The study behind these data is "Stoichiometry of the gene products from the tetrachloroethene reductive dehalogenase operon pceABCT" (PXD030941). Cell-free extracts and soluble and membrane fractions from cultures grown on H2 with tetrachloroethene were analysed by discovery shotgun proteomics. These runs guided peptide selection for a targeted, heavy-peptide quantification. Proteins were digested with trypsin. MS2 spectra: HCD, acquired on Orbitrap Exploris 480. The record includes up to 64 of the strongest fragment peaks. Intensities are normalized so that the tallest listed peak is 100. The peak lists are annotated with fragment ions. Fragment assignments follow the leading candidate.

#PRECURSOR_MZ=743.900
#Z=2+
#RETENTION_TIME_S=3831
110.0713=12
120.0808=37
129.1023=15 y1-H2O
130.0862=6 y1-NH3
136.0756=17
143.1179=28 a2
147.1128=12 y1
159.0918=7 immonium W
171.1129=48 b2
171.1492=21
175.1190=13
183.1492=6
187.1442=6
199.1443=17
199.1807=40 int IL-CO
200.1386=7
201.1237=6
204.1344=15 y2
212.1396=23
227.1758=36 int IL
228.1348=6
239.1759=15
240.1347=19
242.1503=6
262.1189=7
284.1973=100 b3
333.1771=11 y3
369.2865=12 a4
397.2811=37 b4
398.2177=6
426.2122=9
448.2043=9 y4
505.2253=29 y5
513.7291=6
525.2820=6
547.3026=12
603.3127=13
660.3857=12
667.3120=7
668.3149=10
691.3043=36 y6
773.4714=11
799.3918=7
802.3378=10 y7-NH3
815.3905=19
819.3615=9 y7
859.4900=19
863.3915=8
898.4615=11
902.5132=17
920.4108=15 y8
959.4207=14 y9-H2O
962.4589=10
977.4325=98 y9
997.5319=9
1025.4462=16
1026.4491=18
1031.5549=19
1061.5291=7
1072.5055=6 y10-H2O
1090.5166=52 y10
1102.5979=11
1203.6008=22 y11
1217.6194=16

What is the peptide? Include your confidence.
AVILIGTQWGDEGK - 0.99

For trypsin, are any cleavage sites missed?
Zero.

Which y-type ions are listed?
y1, y2, y3, y4, y5, y6, y7, y8, y9, y10 and y11.

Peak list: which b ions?
b2, b3 and b4.

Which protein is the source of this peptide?
Adenylosuccinate synthetase (purA, A0A857DMI8), residues 3 to 16.